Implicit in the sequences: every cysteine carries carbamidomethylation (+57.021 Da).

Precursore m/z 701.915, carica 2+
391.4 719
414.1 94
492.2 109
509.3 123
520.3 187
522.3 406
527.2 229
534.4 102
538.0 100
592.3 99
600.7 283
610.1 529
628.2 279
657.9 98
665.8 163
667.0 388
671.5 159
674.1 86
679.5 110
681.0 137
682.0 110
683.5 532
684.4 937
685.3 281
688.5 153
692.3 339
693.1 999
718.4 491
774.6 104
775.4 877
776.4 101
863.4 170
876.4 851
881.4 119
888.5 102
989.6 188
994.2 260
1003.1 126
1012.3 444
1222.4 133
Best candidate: LATQLTGPVMPIR[Label:13C(6)]
Confidence in the match: 99%
Modified residues: a heavy SILAC label on R13
Monoisotopic mass: 1401.8109 Da
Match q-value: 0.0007
Protein's organism: Mus musculus
Assigned peaks: y3 = 391.4 | b4 = 414.1 | b5-H2O = 509.3 | y4 = 522.3 | b5 = 527.2 | y11 2+ = 610.1 | b6 = 628.2 | precursor-H2O 2+ = 693.1 | y6 = 718.4 | y7 = 775.4 | y7 isotope = 776.4 | b9-H2O = 863.4 | y8 = 876.4 | b9 = 881.4 | y9 = 989.6 | b10 = 1012.3

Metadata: The biological material was derived from Mus musculus. Conditions of this sample: strain: TtT/GF; material: cultured cells; silac mix: vehicle (light) and SB431542 TGFβ receptor I inhibitor (heavy); fraction: fraction 23. The proteins had been digested by trypsin. Instrument used: LTQ Orbitrap. Low-resolution MS/MS; allow 0.5 m/z on fragment masses.